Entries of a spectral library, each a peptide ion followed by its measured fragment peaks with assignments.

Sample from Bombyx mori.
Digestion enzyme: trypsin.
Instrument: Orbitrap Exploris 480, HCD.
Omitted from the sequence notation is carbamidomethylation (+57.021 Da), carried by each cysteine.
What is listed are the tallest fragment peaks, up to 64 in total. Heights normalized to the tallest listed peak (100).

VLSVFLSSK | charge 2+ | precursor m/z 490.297
• 110.07 | 3
• 120.08 | 49 = imm F
• 128.11 | 3
• 129.10 | 10 = y1-18
• 130.07 | 3
• 130.09 | 6 = y1-17
• 136.08 | 8
• 147.11 | 12 = y1
• 158.09 | 2
• 159.09 | 4
• 159.11 | 11 = internal SV-28
• 169.13 | 2
• 173.13 | 3 = internal LS-28
• 175.12 | 8
• 185.06 | 2
• 185.17 | 100 = a2
• 187.11 | 10 = internal SV
• 197.13 | 5
• 199.18 | 2
• 201.13 | 9 = internal LS
• 213.16 | 28 = b2
• 216.14 | 3 = y2-18
• 219.15 | 2 = internal VF-28
• 229.12 | 4
• 230.08 | 9
• 233.17 | 8 = internal FL-28
• 234.15 | 12 = y2
• 247.15 | 4 = internal VF
• 261.16 | 8 = internal FL
• 280.11 | 4
• 282.18 | 9 = b3-18
• 289.16 | 5
• 300.19 | 5 = b3
• 303.17 | 3 = y3-18
• 308.16 | 2
• 316.17 | 2 = internal SVF-18
• 321.18 | 35 = y3
• 330.18 | 3 = internal FLS-18
• 334.18 | 27 = internal SVF
• 348.20 | 6 = internal FLS
• 357.18 | 2
• 416.25 | 3 = y4-18
• 417.22 | 2
• 419.27 | 3
• 429.25 | 3
• 434.26 | 19 = y4
• 447.26 | 8 = internal LSVF
• 455.18 | 2
• 472.20 | 3
• 516.28 | 3
• 534.30 | 3
• 549.25 | 2
• 563.33 | 2 = y5-18
• 581.33 | 28 = y5
• 639.35 | 3
• 647.36 | 11
• 680.40 | 10 = y6
• 735.34 | 2
• 749.43 | 5 = y7-18
• 752.44 | 6
• 767.44 | 69 = y7
• 777.42 | 5
• 862.50 | 4
• 880.52 | 13 = y8
Certainty: almost certain, 99%

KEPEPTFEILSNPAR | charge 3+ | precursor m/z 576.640
• 157.13 | 11
• 169.13 | 3
• 171.11 | 3
• 175.09 | 21
• 175.12 | 13 = y1
• 185.13 | 5
• 197.13 | 3
• 199.11 | 3
• 199.18 | 4
• 215.14 | 4
• 219.15 | 4
• 226.12 | 3
• 233.17 | 100
• 260.20 | 9
• 261.16 | 47
• 298.10 | 3
• 316.12 | 7
• 316.17 | 4
• 326.18 | 7 = y3-17
• 330.18 | 3
• 331.24 | 6
• 332.13 | 7
• 332.20 | 13
• 332.24 | 7
• 341.15 | 4
• 343.21 | 9 = y3
• 358.17 | 5
• 375.20 | 13
• 384.20 | 5
• 387.20 | 5
• 401.20 | 3
• 402.21 | 5
• 430.21 | 3
• 447.27 | 7
• 457.25 | 7 = y4
• 475.22 | 4
• 484.24 | 5 = b4
• 486.23 | 5
• 487.23 | 3
• 504.25 | 11
• 543.20 | 3
• 544.29 | 24 = y5
• 558.30 | 21
• 657.37 | 20 = y6
• 664.33 | 5 = b6-18
• 671.29 | 3
• 672.28 | 3
• 682.34 | 5 = b6
• 688.31 | 7
• 689.31 | 12
• 706.32 | 12
• 707.32 | 19
• 770.45 | 9 = y7
• 819.41 | 7
• 820.41 | 15
• 829.41 | 4 = b7
• 873.42 | 4
• 874.42 | 5
• 890.44 | 16
• 891.45 | 53
• 899.50 | 4 = y8
• 958.46 | 10 = b8
• 1004.53 | 3
• 1071.55 | 6 = b9
Certainty: almost certain, 99%

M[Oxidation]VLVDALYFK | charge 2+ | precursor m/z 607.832
• 127.09 | 7
• 129.10 | 11 = y1-18
• 130.03 | 5
• 130.09 | 7 = y1-17
• 136.08 | 18 = imm Y
• 138.09 | 3
• 147.11 | 16 = y1
• 148.04 | 4
• 155.12 | 34
• 175.12 | 3
• 183.11 | 4 = b2-64
• 185.13 | 2 = internal AL
• 185.17 | 5 = internal VL-28
• 207.11 | 2
• 208.02 | 4
• 213.16 | 3 = internal VL
• 215.10 | 2 = internal VD
• 219.12 | 100 = a2
• 223.15 | 2
• 247.11 | 32 = b2
• 249.16 | 3
• 268.17 | 5
• 268.20 | 3
• 276.17 | 3 = y2-18
• 277.15 | 4 = y2-17
• 278.19 | 2
• 283.14 | 3
• 286.14 | 6 = internal VDA
• 294.18 | 22 = y2
• 296.20 | 8 = b3-64
• 300.16 | 13 = internal DAL
• 322.22 | 2
• 328.19 | 5 = internal LVD
• 342.19 | 2 = b3-18
• 345.11 | 2
• 348.20 | 3 = internal ALY
• 360.20 | 23 = b3
• 371.23 | 5
• 399.23 | 13 = internal LVDA
• 413.24 | 4
• 457.25 | 23 = y3
• 463.22 | 8 = internal DALY
• 484.32 | 2
• 508.28 | 4
• 512.31 | 5
• 517.27 | 2
• 534.30 | 2
• 539.31 | 4
• 562.29 | 4
• 570.33 | 6 = y4
• 576.31 | 2
• 581.33 | 2 = b6-64
• 610.29 | 2
• 621.37 | 3
• 641.37 | 10 = y5
• 647.37 | 2
• 675.38 | 3
• 694.42 | 4
• 756.40 | 16 = y6
• 855.47 | 20 = y7
• 868.54 | 3
• 968.55 | 26 = y8
• 1067.63 | 3 = y9
• 1077.61 | 7
Certainty: almost certain, 99%